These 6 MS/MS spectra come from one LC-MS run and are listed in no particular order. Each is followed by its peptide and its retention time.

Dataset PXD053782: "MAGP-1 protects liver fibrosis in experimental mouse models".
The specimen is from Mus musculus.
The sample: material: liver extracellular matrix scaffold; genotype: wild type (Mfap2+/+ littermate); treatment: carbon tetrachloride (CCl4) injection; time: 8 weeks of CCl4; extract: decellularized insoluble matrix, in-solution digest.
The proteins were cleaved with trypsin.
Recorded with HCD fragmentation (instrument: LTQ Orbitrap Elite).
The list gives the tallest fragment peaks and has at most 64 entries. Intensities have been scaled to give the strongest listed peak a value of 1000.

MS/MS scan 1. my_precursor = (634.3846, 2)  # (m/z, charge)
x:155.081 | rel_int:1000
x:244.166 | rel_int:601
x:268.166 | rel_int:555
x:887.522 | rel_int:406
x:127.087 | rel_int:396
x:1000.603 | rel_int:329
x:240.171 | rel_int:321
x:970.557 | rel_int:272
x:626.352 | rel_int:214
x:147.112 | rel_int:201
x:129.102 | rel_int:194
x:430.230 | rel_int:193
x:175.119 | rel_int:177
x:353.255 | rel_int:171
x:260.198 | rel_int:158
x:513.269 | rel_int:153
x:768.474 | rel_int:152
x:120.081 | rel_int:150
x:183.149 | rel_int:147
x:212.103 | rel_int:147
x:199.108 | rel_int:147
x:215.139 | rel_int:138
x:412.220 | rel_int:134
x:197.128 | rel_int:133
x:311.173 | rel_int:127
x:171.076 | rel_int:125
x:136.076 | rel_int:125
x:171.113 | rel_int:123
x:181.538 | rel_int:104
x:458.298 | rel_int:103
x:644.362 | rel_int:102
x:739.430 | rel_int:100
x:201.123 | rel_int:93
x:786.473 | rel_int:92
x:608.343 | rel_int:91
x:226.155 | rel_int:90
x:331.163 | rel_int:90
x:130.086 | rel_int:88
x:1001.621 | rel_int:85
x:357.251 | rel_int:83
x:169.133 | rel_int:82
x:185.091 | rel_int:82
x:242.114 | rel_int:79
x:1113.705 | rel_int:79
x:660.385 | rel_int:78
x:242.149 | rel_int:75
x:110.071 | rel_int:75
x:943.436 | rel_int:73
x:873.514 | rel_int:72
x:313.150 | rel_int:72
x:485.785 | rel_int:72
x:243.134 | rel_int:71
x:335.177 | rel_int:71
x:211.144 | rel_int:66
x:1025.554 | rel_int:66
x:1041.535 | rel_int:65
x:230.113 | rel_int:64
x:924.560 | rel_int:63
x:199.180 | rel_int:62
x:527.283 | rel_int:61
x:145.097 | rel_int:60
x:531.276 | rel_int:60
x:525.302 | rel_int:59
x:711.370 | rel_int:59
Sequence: GPIITTQVTIPK - 99%
Fragment matches:
x:155.081 | rel_int:1000 | ion:b2
x:244.166 | rel_int:601 | ion:y2
x:268.166 | rel_int:555 | ion:b3
x:887.522 | rel_int:406 | ion:y8
x:127.087 | rel_int:396 | ion:a2
x:1000.603 | rel_int:329 | ion:y9
x:240.171 | rel_int:321 | ion:a3
x:970.557 | rel_int:272 | ion:?
x:626.352 | rel_int:214 | ion:?
x:147.112 | rel_int:201 | ion:y1
x:129.102 | rel_int:194 | ion:y1-18
x:430.230 | rel_int:193 | ion:int TTQV
x:175.119 | rel_int:177 | ion:?
x:353.255 | rel_int:171 | ion:?
x:260.198 | rel_int:158 | ion:?
x:513.269 | rel_int:153 | ion:?
x:768.474 | rel_int:152 | ion:?
x:120.081 | rel_int:150 | ion:?
x:183.149 | rel_int:147 | ion:int PI-28
x:212.103 | rel_int:147 | ion:int TQ-18
x:199.108 | rel_int:147 | ion:?
x:215.139 | rel_int:138 | ion:int IT
x:412.220 | rel_int:134 | ion:?
x:197.128 | rel_int:133 | ion:int IT-18
x:311.173 | rel_int:127 | ion:?
x:171.076 | rel_int:125 | ion:?
x:136.076 | rel_int:125 | ion:?
x:171.113 | rel_int:123 | ion:?
x:181.538 | rel_int:104 | ion:?
x:458.298 | rel_int:103 | ion:y4
x:644.362 | rel_int:102 | ion:?
x:739.430 | rel_int:100 | ion:?
x:201.123 | rel_int:93 | ion:int VT
x:786.473 | rel_int:92 | ion:y7
x:608.343 | rel_int:91 | ion:?
x:226.155 | rel_int:90 | ion:y2-18
x:331.163 | rel_int:90 | ion:int TTQ
x:130.086 | rel_int:88 | ion:y1-17
x:1001.621 | rel_int:85 | ion:?
x:357.251 | rel_int:83 | ion:y3
x:169.133 | rel_int:82 | ion:?
x:185.091 | rel_int:82 | ion:?
x:242.114 | rel_int:79 | ion:?
x:1113.705 | rel_int:79 | ion:?
x:660.385 | rel_int:78 | ion:?
x:242.149 | rel_int:75 | ion:?
x:110.071 | rel_int:75 | ion:?
x:943.436 | rel_int:73 | ion:?
x:873.514 | rel_int:72 | ion:?
x:313.150 | rel_int:72 | ion:int TTQ-18
x:485.785 | rel_int:72 | ion:?
x:243.134 | rel_int:71 | ion:?
x:335.177 | rel_int:71 | ion:?
x:211.144 | rel_int:66 | ion:int PI
x:1025.554 | rel_int:66 | ion:?
x:1041.535 | rel_int:65 | ion:?
x:230.113 | rel_int:64 | ion:int TQ
x:924.560 | rel_int:63 | ion:?
x:199.180 | rel_int:62 | ion:?
x:527.283 | rel_int:61 | ion:?
x:145.097 | rel_int:60 | ion:?
x:531.276 | rel_int:60 | ion:?
x:525.302 | rel_int:59 | ion:?
x:711.370 | rel_int:59 | ion:?
RT: 48.4 min

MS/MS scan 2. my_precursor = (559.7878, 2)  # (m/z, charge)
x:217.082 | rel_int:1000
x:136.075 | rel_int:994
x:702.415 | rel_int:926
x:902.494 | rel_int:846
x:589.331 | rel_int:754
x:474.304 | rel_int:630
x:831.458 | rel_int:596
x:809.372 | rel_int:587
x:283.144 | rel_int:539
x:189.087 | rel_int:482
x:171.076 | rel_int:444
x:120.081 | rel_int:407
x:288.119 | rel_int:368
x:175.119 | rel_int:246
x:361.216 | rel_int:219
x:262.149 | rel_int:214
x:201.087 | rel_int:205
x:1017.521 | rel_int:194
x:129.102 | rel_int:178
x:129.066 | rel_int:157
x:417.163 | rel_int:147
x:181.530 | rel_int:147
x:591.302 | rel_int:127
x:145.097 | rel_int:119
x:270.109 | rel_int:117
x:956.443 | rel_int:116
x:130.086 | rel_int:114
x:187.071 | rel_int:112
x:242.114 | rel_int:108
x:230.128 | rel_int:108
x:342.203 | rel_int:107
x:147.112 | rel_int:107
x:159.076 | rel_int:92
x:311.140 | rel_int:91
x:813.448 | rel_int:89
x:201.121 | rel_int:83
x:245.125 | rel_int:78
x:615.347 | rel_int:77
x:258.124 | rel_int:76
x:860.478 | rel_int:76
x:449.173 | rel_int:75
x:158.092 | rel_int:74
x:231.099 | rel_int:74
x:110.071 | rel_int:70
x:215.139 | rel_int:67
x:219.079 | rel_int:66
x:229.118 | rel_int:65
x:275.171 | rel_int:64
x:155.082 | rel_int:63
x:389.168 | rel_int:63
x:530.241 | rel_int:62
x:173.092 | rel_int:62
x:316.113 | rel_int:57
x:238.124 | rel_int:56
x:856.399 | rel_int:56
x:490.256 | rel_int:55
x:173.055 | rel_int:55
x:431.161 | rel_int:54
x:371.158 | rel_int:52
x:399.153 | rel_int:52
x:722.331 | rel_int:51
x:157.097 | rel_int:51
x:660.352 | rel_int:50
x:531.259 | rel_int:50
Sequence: TDAELDLVSR - 99%
Fragment matches:
x:217.082 | rel_int:1000 | ion:b2
x:136.075 | rel_int:994 | ion:?
x:702.415 | rel_int:926 | ion:y6
x:902.494 | rel_int:846 | ion:y8
x:589.331 | rel_int:754 | ion:y5
x:474.304 | rel_int:630 | ion:y4
x:831.458 | rel_int:596 | ion:y7
x:809.372 | rel_int:587 | ion:?
x:283.144 | rel_int:539 | ion:?
x:189.087 | rel_int:482 | ion:a2
x:171.076 | rel_int:444 | ion:?
x:120.081 | rel_int:407 | ion:?
x:288.119 | rel_int:368 | ion:b3
x:175.119 | rel_int:246 | ion:y1
x:361.216 | rel_int:219 | ion:y3
x:262.149 | rel_int:214 | ion:y2
x:201.087 | rel_int:205 | ion:int AE
x:1017.521 | rel_int:194 | ion:y9
x:129.102 | rel_int:178 | ion:?
x:129.066 | rel_int:157 | ion:?
x:417.163 | rel_int:147 | ion:b4
x:181.530 | rel_int:147 | ion:?
x:591.302 | rel_int:127 | ion:?
x:145.097 | rel_int:119 | ion:?
x:270.109 | rel_int:117 | ion:b3-18
x:956.443 | rel_int:116 | ion:?
x:130.086 | rel_int:114 | ion:?
x:187.071 | rel_int:112 | ion:int DA
x:242.114 | rel_int:108 | ion:?
x:230.128 | rel_int:108 | ion:?
x:342.203 | rel_int:107 | ion:int LDL
x:147.112 | rel_int:107 | ion:?
x:159.076 | rel_int:92 | ion:int DA-28
x:311.140 | rel_int:91 | ion:?
x:813.448 | rel_int:89 | ion:y7-18
x:201.121 | rel_int:83 | ion:int LD-28
x:245.125 | rel_int:78 | ion:y2-17
x:615.347 | rel_int:77 | ion:?
x:258.124 | rel_int:76 | ion:?
x:860.478 | rel_int:76 | ion:?
x:449.173 | rel_int:75 | ion:?
x:158.092 | rel_int:74 | ion:y1-17
x:231.099 | rel_int:74 | ion:?
x:110.071 | rel_int:70 | ion:?
x:215.139 | rel_int:67 | ion:?
x:219.079 | rel_int:66 | ion:?
x:229.118 | rel_int:65 | ion:int LD
x:275.171 | rel_int:64 | ion:?
x:155.082 | rel_int:63 | ion:?
x:389.168 | rel_int:63 | ion:a4
x:530.241 | rel_int:62 | ion:b5
x:173.092 | rel_int:62 | ion:int AE-28
x:316.113 | rel_int:57 | ion:int DAE
x:238.124 | rel_int:56 | ion:?
x:856.399 | rel_int:56 | ion:?
x:490.256 | rel_int:55 | ion:?
x:173.055 | rel_int:55 | ion:?
x:431.161 | rel_int:54 | ion:?
x:371.158 | rel_int:52 | ion:?
x:399.153 | rel_int:52 | ion:b4-18
x:722.331 | rel_int:51 | ion:?
x:157.097 | rel_int:51 | ion:?
x:660.352 | rel_int:50 | ion:?
x:531.259 | rel_int:50 | ion:?
RT: 35.7 min

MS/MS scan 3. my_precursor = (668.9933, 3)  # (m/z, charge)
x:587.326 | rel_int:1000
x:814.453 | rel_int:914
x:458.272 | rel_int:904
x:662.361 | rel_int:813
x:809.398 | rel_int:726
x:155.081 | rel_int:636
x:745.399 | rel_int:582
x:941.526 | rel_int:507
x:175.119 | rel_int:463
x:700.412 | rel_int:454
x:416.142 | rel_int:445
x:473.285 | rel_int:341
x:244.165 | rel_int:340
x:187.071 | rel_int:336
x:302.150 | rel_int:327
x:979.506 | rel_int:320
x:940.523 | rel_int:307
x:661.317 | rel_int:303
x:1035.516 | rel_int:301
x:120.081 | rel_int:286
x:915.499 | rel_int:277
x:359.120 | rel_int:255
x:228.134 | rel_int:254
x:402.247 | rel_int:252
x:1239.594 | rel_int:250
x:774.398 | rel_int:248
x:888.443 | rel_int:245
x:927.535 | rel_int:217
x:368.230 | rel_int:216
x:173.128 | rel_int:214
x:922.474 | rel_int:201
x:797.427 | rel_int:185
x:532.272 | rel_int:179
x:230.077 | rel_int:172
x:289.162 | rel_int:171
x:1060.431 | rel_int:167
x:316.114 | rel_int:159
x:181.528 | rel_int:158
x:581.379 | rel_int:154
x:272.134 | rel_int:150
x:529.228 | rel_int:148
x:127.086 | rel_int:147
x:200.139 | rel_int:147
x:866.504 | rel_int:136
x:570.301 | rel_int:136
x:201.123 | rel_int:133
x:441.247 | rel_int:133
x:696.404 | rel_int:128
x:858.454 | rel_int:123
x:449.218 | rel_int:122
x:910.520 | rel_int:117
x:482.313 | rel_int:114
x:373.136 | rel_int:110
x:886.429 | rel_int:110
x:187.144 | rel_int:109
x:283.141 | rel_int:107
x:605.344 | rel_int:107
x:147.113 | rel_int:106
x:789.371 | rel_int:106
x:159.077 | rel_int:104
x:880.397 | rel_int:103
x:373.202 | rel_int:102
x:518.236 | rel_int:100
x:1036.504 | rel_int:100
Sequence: LSGGMSEEDATLNLNAINR - 99%
Fragment matches:
x:587.326 | rel_int:1000 | ion:y5
x:814.453 | rel_int:914 | ion:y7
x:458.272 | rel_int:904 | ion:?
x:662.361 | rel_int:813 | ion:?
x:809.398 | rel_int:726 | ion:?
x:155.081 | rel_int:636 | ion:?
x:745.399 | rel_int:582 | ion:?
x:941.526 | rel_int:507 | ion:?
x:175.119 | rel_int:463 | ion:y1
x:700.412 | rel_int:454 | ion:y6
x:416.142 | rel_int:445 | ion:?
x:473.285 | rel_int:341 | ion:y4
x:244.165 | rel_int:340 | ion:?
x:187.071 | rel_int:336 | ion:?
x:302.150 | rel_int:327 | ion:?
x:979.506 | rel_int:320 | ion:?
x:940.523 | rel_int:307 | ion:?
x:661.317 | rel_int:303 | ion:?
x:1035.516 | rel_int:301 | ion:?
x:120.081 | rel_int:286 | ion:?
x:915.499 | rel_int:277 | ion:?
x:359.120 | rel_int:255 | ion:?
x:228.134 | rel_int:254 | ion:?
x:402.247 | rel_int:252 | ion:y3
x:1239.594 | rel_int:250 | ion:?
x:774.398 | rel_int:248 | ion:?
x:888.443 | rel_int:245 | ion:?
x:927.535 | rel_int:217 | ion:y8
x:368.230 | rel_int:216 | ion:?
x:173.128 | rel_int:214 | ion:a2
x:922.474 | rel_int:201 | ion:?
x:797.427 | rel_int:185 | ion:y7-17
x:532.272 | rel_int:179 | ion:?
x:230.077 | rel_int:172 | ion:?
x:289.162 | rel_int:171 | ion:y2
x:1060.431 | rel_int:167 | ion:b11-18
x:316.114 | rel_int:159 | ion:int EDA
x:181.528 | rel_int:158 | ion:?
x:581.379 | rel_int:154 | ion:?
x:272.134 | rel_int:150 | ion:y2-17
x:529.228 | rel_int:148 | ion:?
x:127.086 | rel_int:147 | ion:?
x:200.139 | rel_int:147 | ion:?
x:866.504 | rel_int:136 | ion:?
x:570.301 | rel_int:136 | ion:y5-17
x:201.123 | rel_int:133 | ion:b2
x:441.247 | rel_int:133 | ion:?
x:696.404 | rel_int:128 | ion:?
x:858.454 | rel_int:123 | ion:?
x:449.218 | rel_int:122 | ion:?
x:910.520 | rel_int:117 | ion:y8-17
x:482.313 | rel_int:114 | ion:?
x:373.136 | rel_int:110 | ion:?
x:886.429 | rel_int:110 | ion:?
x:187.144 | rel_int:109 | ion:?
x:283.141 | rel_int:107 | ion:?
x:605.344 | rel_int:107 | ion:?
x:147.113 | rel_int:106 | ion:?
x:789.371 | rel_int:106 | ion:?
x:159.077 | rel_int:104 | ion:?
x:880.397 | rel_int:103 | ion:?
x:373.202 | rel_int:102 | ion:?
x:518.236 | rel_int:100 | ion:?
x:1036.504 | rel_int:100 | ion:?
RT: 50.7 min

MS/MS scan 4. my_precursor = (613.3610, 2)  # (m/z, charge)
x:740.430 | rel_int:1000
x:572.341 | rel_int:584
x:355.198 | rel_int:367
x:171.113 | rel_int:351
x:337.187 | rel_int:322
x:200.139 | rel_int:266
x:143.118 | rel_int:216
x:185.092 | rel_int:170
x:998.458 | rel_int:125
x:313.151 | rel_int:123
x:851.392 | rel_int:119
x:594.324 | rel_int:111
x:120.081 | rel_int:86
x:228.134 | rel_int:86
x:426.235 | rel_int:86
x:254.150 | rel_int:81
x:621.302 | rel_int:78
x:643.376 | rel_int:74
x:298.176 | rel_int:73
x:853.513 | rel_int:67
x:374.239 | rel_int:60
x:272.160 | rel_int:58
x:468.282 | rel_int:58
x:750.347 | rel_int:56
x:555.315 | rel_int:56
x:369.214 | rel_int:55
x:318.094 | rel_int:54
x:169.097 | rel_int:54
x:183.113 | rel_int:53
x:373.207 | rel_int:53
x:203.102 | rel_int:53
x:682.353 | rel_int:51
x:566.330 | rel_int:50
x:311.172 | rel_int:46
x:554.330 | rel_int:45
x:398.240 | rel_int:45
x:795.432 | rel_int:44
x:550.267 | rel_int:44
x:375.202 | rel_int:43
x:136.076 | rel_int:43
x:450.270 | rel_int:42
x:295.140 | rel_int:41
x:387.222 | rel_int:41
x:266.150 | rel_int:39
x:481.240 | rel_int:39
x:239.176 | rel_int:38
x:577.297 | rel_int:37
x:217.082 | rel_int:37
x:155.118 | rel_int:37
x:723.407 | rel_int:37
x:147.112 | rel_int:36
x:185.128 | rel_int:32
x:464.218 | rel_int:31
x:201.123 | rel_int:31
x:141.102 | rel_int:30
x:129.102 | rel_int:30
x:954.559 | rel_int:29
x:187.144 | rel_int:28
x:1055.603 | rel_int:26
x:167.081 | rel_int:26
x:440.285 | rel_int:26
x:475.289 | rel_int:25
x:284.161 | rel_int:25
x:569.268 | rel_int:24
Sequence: AVTTIPAPTNLK - 99%
Fragment matches:
x:740.430 | rel_int:1000 | ion:y7
x:572.341 | rel_int:584 | ion:y5
x:355.198 | rel_int:367 | ion:b4-18
x:171.113 | rel_int:351 | ion:b2
x:337.187 | rel_int:322 | ion:?
x:200.139 | rel_int:266 | ion:int NL-28
x:143.118 | rel_int:216 | ion:a2
x:185.092 | rel_int:170 | ion:int TT-18
x:998.458 | rel_int:125 | ion:?
x:313.151 | rel_int:123 | ion:int PTN
x:851.392 | rel_int:119 | ion:?
x:594.324 | rel_int:111 | ion:int PAPTNL
x:120.081 | rel_int:86 | ion:?
x:228.134 | rel_int:86 | ion:int NL
x:426.235 | rel_int:86 | ion:int PTNL
x:254.150 | rel_int:81 | ion:b3-18
x:621.302 | rel_int:78 | ion:?
x:643.376 | rel_int:74 | ion:y6
x:298.176 | rel_int:73 | ion:?
x:853.513 | rel_int:67 | ion:y8
x:374.239 | rel_int:60 | ion:y3
x:272.160 | rel_int:58 | ion:b3
x:468.282 | rel_int:58 | ion:b5-18
x:750.347 | rel_int:56 | ion:?
x:555.315 | rel_int:56 | ion:y5-17
x:369.214 | rel_int:55 | ion:?
x:318.094 | rel_int:54 | ion:?
x:169.097 | rel_int:54 | ion:int PA
x:183.113 | rel_int:53 | ion:int VT-18
x:373.207 | rel_int:53 | ion:b4
x:203.102 | rel_int:53 | ion:int TT
x:682.353 | rel_int:51 | ion:?
x:566.330 | rel_int:50 | ion:?
x:311.172 | rel_int:46 | ion:?
x:554.330 | rel_int:45 | ion:y5-18
x:398.240 | rel_int:45 | ion:?
x:795.432 | rel_int:44 | ion:?
x:550.267 | rel_int:44 | ion:?
x:375.202 | rel_int:43 | ion:?
x:136.076 | rel_int:43 | ion:?
x:450.270 | rel_int:42 | ion:?
x:295.140 | rel_int:41 | ion:int PTN-18
x:387.222 | rel_int:41 | ion:?
x:266.150 | rel_int:39 | ion:int PAP
x:481.240 | rel_int:39 | ion:int PAPTN
x:239.176 | rel_int:38 | ion:?
x:577.297 | rel_int:37 | ion:?
x:217.082 | rel_int:37 | ion:?
x:155.118 | rel_int:37 | ion:?
x:723.407 | rel_int:37 | ion:y7-17
x:147.112 | rel_int:36 | ion:y1
x:185.128 | rel_int:32 | ion:?
x:464.218 | rel_int:31 | ion:?
x:201.123 | rel_int:31 | ion:int VT
x:141.102 | rel_int:30 | ion:int PA-28
x:129.102 | rel_int:30 | ion:y1-18
x:954.559 | rel_int:29 | ion:y9
x:187.144 | rel_int:28 | ion:?
x:1055.603 | rel_int:26 | ion:y10
x:167.081 | rel_int:26 | ion:?
x:440.285 | rel_int:26 | ion:?
x:475.289 | rel_int:25 | ion:y4
x:284.161 | rel_int:25 | ion:?
x:569.268 | rel_int:24 | ion:?
RT: 38.0 min

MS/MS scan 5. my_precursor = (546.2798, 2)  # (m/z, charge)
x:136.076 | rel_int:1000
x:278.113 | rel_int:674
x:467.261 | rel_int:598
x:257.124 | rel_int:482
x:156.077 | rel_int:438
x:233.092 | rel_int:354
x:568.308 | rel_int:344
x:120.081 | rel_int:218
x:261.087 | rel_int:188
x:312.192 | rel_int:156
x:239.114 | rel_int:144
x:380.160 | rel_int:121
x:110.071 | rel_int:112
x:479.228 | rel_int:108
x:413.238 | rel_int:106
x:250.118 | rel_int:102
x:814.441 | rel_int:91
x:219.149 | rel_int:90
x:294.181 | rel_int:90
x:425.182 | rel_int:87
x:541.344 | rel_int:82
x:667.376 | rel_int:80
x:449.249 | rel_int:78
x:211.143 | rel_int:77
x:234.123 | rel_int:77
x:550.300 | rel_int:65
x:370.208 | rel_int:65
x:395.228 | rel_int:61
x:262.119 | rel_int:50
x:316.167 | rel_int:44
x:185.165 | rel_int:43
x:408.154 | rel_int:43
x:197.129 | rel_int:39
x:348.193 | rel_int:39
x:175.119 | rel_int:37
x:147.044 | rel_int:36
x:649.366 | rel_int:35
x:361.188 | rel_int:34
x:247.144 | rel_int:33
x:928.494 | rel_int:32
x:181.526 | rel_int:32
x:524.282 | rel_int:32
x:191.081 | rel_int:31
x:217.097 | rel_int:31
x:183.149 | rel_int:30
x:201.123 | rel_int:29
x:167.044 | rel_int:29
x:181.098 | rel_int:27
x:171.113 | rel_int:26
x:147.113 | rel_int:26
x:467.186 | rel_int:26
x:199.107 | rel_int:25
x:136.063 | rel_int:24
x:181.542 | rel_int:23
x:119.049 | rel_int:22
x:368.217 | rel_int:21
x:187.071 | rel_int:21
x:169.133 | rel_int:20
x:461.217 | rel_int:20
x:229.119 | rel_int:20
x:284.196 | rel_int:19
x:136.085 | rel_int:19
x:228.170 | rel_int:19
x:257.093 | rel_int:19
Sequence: YNFVTPLTH - 99%
Fragment matches:
x:136.076 | rel_int:1000 | ion:immonium Y
x:278.113 | rel_int:674 | ion:b2
x:467.261 | rel_int:598 | ion:y4
x:257.124 | rel_int:482 | ion:y2
x:156.077 | rel_int:438 | ion:y1
x:233.092 | rel_int:354 | ion:?
x:568.308 | rel_int:344 | ion:y5
x:120.081 | rel_int:218 | ion:immonium F
x:261.087 | rel_int:188 | ion:b2-17
x:312.192 | rel_int:156 | ion:int TPL
x:239.114 | rel_int:144 | ion:y2-18
x:380.160 | rel_int:121 | ion:?
x:110.071 | rel_int:112 | ion:immonium H
x:479.228 | rel_int:108 | ion:?
x:413.238 | rel_int:106 | ion:int TPLT
x:250.118 | rel_int:102 | ion:a2
x:814.441 | rel_int:91 | ion:y7
x:219.149 | rel_int:90 | ion:int FV-28
x:294.181 | rel_int:90 | ion:int TPL-18
x:425.182 | rel_int:87 | ion:b3
x:541.344 | rel_int:82 | ion:?
x:667.376 | rel_int:80 | ion:y6
x:449.249 | rel_int:78 | ion:y4-18
x:211.143 | rel_int:77 | ion:int PL
x:234.123 | rel_int:77 | ion:int NF-28
x:550.300 | rel_int:65 | ion:y5-18
x:370.208 | rel_int:65 | ion:y3
x:395.228 | rel_int:61 | ion:?
x:262.119 | rel_int:50 | ion:int NF
x:316.167 | rel_int:44 | ion:?
x:185.165 | rel_int:43 | ion:?
x:408.154 | rel_int:43 | ion:b3-17
x:197.129 | rel_int:39 | ion:?
x:348.193 | rel_int:39 | ion:int FVT
x:175.119 | rel_int:37 | ion:?
x:147.044 | rel_int:36 | ion:?
x:649.366 | rel_int:35 | ion:y6-18
x:361.188 | rel_int:34 | ion:int NFV
x:247.144 | rel_int:33 | ion:int FV
x:928.494 | rel_int:32 | ion:y8
x:181.526 | rel_int:32 | ion:?
x:524.282 | rel_int:32 | ion:?
x:191.081 | rel_int:31 | ion:?
x:217.097 | rel_int:31 | ion:?
x:183.149 | rel_int:30 | ion:int PL-28
x:201.123 | rel_int:29 | ion:int VT
x:167.044 | rel_int:29 | ion:?
x:181.098 | rel_int:27 | ion:int TP-18
x:171.113 | rel_int:26 | ion:int TP-28
x:147.113 | rel_int:26 | ion:?
x:467.186 | rel_int:26 | ion:?
x:199.107 | rel_int:25 | ion:int TP
x:136.063 | rel_int:24 | ion:?
x:181.542 | rel_int:23 | ion:?
x:119.049 | rel_int:22 | ion:?
x:368.217 | rel_int:21 | ion:?
x:187.071 | rel_int:21 | ion:?
x:169.133 | rel_int:20 | ion:?
x:461.217 | rel_int:20 | ion:?
x:229.119 | rel_int:20 | ion:?
x:284.196 | rel_int:19 | ion:?
x:136.085 | rel_int:19 | ion:?
x:228.170 | rel_int:19 | ion:?
x:257.093 | rel_int:19 | ion:?
RT: 49.8 min

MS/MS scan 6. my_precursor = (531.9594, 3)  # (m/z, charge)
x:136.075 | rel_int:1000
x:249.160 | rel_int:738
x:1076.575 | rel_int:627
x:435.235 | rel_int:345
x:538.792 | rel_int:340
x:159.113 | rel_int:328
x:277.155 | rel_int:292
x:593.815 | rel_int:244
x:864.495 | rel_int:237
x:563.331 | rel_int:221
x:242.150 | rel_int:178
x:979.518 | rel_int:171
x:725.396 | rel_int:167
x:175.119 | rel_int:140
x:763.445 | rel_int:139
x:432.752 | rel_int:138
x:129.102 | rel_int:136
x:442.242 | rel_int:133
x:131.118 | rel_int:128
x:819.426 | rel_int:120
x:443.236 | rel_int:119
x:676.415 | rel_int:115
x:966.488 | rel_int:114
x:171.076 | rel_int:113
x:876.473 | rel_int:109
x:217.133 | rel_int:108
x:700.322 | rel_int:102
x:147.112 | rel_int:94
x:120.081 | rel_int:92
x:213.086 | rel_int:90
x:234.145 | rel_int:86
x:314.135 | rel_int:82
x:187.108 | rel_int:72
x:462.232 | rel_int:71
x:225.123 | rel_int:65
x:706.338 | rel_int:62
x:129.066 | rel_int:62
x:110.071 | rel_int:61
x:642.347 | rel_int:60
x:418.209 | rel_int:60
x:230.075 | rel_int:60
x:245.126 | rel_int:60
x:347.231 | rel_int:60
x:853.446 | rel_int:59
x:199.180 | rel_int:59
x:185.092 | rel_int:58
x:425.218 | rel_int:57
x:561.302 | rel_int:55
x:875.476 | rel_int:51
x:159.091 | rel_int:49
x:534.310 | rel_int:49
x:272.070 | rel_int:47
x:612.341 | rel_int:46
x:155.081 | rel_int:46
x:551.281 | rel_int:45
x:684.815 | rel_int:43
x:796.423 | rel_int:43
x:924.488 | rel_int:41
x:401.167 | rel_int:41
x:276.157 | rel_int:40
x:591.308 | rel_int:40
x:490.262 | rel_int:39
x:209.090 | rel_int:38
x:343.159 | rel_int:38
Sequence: YLIQPDTSIKPYR - 99%
Fragment matches:
x:136.075 | rel_int:1000 | ion:immonium Y
x:249.160 | rel_int:738 | ion:a2
x:1076.575 | rel_int:627 | ion:y9
x:435.235 | rel_int:345 | ion:y3
x:538.792 | rel_int:340 | ion:y9^2
x:159.113 | rel_int:328 | ion:?
x:277.155 | rel_int:292 | ion:b2
x:593.815 | rel_int:244 | ion:y10-18^2
x:864.495 | rel_int:237 | ion:y7
x:563.331 | rel_int:221 | ion:y4
x:242.150 | rel_int:178 | ion:int IQ
x:979.518 | rel_int:171 | ion:y8
x:725.396 | rel_int:167 | ion:?
x:175.119 | rel_int:140 | ion:y1
x:763.445 | rel_int:139 | ion:y6
x:432.752 | rel_int:138 | ion:y7^2
x:129.102 | rel_int:136 | ion:?
x:442.242 | rel_int:133 | ion:?
x:131.118 | rel_int:128 | ion:?
x:819.426 | rel_int:120 | ion:?
x:443.236 | rel_int:119 | ion:?
x:676.415 | rel_int:115 | ion:y5
x:966.488 | rel_int:114 | ion:?
x:171.076 | rel_int:113 | ion:?
x:876.473 | rel_int:109 | ion:?
x:217.133 | rel_int:108 | ion:?
x:700.322 | rel_int:102 | ion:?
x:147.112 | rel_int:94 | ion:?
x:120.081 | rel_int:92 | ion:?
x:213.086 | rel_int:90 | ion:int PD
x:234.145 | rel_int:86 | ion:?
x:314.135 | rel_int:82 | ion:int PDT
x:187.108 | rel_int:72 | ion:?
x:462.232 | rel_int:71 | ion:?
x:225.123 | rel_int:65 | ion:?
x:706.338 | rel_int:62 | ion:?
x:129.066 | rel_int:62 | ion:?
x:110.071 | rel_int:61 | ion:?
x:642.347 | rel_int:60 | ion:int PDTSIK
x:418.209 | rel_int:60 | ion:y3-17
x:230.075 | rel_int:60 | ion:?
x:245.126 | rel_int:60 | ion:?
x:347.231 | rel_int:60 | ion:?
x:853.446 | rel_int:59 | ion:?
x:199.180 | rel_int:59 | ion:?
x:185.092 | rel_int:58 | ion:int PD-28
x:425.218 | rel_int:57 | ion:?
x:561.302 | rel_int:55 | ion:?
x:875.476 | rel_int:51 | ion:?
x:159.091 | rel_int:49 | ion:?
x:534.310 | rel_int:49 | ion:?
x:272.070 | rel_int:47 | ion:?
x:612.341 | rel_int:46 | ion:?
x:155.081 | rel_int:46 | ion:?
x:551.281 | rel_int:45 | ion:?
x:684.815 | rel_int:43 | ion:?
x:796.423 | rel_int:43 | ion:?
x:924.488 | rel_int:41 | ion:?
x:401.167 | rel_int:41 | ion:int PDTS
x:276.157 | rel_int:40 | ion:?
x:591.308 | rel_int:40 | ion:?
x:490.262 | rel_int:39 | ion:y8^2
x:209.090 | rel_int:38 | ion:?
x:343.159 | rel_int:38 | ion:?
RT: 40.9 min